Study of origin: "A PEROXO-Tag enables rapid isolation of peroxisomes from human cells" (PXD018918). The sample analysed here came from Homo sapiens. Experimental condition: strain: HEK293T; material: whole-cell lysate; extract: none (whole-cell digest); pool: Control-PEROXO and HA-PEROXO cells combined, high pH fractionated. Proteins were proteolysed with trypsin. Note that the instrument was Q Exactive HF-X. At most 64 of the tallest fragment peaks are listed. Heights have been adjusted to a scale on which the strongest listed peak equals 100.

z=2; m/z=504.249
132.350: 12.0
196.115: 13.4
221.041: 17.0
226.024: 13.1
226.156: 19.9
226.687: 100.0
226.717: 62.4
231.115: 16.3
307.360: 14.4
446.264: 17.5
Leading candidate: AC(+45.99)DILAIDK, 90%
Elemental formula: C42H74N10O14S2
Matched intensity: 12%
Backbone bonds with an ion: 2 of 8
Peak identities: [(446.264, "y4"), (221.041, "b2")]